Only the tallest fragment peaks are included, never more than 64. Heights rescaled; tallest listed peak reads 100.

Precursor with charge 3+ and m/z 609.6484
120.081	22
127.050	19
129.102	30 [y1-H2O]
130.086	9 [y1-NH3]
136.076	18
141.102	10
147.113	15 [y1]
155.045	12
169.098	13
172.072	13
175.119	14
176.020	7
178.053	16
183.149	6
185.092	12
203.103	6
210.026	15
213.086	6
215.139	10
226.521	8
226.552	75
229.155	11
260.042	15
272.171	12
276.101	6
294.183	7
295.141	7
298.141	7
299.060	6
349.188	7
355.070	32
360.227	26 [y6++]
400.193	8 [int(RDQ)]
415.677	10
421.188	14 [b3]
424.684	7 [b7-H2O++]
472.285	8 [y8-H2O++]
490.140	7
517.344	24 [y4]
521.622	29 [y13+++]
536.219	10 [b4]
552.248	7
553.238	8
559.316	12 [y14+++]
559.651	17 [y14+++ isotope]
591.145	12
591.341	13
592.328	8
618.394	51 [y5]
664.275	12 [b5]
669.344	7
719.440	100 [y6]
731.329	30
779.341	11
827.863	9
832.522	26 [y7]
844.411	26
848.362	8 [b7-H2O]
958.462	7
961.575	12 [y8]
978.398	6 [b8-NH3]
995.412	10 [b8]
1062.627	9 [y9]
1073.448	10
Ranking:
* C(triox)LRDQTTEITTTLRK: very likely, 85%
Mods: trioxidation on C1 | Molecular formula: C73H131N23O29S | Mass error: +1.6 ppm | Matched intensity: 44% | Cleavages seen: 12 of 14 | Protein: Ig-like domain (Group 3) (CBS1_04245, A0ABX5QRR5) | Location: 191-205 | Species: Fervidobacterium changbaicum | Precursor neutral mass: 1825.923 Da

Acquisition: The sample derives from Fervidobacterium changbaicum. Experimental condition: strain: CBS-1; genome: CP026721. Digestion of the proteins employed trypsin. For these measurements the instrument was Orbitrap Exploris 480.